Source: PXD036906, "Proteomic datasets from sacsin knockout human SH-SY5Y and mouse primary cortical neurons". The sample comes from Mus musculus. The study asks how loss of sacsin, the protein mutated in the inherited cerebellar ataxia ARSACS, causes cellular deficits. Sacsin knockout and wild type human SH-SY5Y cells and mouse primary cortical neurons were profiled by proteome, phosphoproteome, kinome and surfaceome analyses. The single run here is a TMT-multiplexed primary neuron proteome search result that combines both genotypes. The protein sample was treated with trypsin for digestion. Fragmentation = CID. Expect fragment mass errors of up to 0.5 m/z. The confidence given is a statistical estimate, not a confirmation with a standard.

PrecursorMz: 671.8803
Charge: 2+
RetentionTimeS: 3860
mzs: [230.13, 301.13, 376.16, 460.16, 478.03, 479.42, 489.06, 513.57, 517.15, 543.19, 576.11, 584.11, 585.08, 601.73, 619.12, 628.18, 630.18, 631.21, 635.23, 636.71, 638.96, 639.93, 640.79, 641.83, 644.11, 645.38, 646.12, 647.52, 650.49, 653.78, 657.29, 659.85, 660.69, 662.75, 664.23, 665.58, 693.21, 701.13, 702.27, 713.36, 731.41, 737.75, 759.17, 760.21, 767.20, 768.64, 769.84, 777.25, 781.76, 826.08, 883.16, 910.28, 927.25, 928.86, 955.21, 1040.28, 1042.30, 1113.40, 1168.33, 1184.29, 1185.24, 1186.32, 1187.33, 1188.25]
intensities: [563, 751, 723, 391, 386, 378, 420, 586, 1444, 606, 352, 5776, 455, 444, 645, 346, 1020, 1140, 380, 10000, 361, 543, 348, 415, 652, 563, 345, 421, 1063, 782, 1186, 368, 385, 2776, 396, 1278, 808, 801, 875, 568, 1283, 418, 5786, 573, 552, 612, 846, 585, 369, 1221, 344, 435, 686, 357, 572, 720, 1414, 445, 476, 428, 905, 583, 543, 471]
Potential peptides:
* [TMT6plex]-ASELEPALGAR (99%)
Modified residues: a TMT 6/10/11-plex tag on the N-terminus
Chemical formula: C55[13C]4H100N15[15N]O19
Monoisotopic mass: 1341.7455 Da
Mass error: +0.4 ppm
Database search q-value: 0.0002
Protein match: Voltage-dependent T-type calcium channel subunit alpha-1H (Cacna1h, O88427)
Position in protein: 2185-2195
Taxon: Mus musculus
Neutral mass: 1341.746 Da
Order not fixed by the main ion series: P6-A7, G9-A10
Explained peaks: 301.13 is b1, 478.03 is y9^2, 489.06 is a3, 517.15 is b3, 584.11 is y6, 585.08 is y6 isotope, 630.18 is b4, 662.75 is p-H2O^2, 759.17 is b5, 760.21 is b5 isotope, 826.08 is y8, 927.25 is b7, 955.21 is y9, 1040.28 is b8, 1042.30 is y10, 1168.33 is b10